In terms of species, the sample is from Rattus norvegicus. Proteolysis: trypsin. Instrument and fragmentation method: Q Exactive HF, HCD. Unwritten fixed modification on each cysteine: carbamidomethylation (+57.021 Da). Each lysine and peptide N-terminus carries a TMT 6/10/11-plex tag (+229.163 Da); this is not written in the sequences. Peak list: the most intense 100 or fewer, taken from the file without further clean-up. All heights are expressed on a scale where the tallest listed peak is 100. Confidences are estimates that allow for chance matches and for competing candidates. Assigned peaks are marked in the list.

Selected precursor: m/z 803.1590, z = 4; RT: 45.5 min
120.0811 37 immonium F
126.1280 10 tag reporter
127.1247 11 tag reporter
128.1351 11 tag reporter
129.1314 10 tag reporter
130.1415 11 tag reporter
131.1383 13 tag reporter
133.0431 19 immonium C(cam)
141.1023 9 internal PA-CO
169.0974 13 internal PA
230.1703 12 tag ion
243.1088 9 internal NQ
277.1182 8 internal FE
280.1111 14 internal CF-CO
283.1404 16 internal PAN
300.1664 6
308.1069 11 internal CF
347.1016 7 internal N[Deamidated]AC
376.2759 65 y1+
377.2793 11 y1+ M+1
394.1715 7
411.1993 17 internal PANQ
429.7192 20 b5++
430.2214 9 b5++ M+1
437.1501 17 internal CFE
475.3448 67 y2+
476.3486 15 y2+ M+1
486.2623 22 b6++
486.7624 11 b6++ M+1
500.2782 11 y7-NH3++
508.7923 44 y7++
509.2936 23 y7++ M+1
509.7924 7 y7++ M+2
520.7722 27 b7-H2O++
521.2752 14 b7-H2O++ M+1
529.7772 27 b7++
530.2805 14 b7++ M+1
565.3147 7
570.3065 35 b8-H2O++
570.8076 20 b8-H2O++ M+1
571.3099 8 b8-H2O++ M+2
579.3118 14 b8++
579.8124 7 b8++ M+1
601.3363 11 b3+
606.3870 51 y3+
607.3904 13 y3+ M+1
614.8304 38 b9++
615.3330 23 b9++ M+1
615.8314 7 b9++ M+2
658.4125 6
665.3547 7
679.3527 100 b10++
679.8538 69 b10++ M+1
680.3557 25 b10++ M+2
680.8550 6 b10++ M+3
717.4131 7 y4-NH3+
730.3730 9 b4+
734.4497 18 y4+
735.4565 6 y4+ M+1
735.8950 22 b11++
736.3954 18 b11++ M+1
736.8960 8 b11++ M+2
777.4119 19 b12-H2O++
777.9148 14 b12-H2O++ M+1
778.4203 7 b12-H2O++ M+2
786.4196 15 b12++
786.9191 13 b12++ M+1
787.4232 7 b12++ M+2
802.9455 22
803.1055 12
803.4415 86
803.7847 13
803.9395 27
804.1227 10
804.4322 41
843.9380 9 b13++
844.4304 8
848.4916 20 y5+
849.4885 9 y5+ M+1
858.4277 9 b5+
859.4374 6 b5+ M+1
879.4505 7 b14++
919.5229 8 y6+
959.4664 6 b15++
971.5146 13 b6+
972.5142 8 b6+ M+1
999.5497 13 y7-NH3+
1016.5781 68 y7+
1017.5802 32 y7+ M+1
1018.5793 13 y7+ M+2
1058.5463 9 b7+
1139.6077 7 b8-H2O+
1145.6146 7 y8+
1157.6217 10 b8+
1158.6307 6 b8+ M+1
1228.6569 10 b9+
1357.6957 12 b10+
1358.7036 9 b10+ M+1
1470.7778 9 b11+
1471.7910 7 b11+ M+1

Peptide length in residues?
It has 24 residues.

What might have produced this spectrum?
AYHEQLSVAEITN[Deamidated]ACFEPANQMVK
Reliability: 98%
Runners-up: none

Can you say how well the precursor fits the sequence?
m/z (calc) = 803.1557; error = +4.1 ppm.

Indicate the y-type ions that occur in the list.
y1, y2, y3, y4, y5, y6, y7 and y8.

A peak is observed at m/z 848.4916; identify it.
The m/z 848.4916 peak is y5+, meaning the last 5 residues (NQMVK), charge 1+.

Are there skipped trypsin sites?
Zero.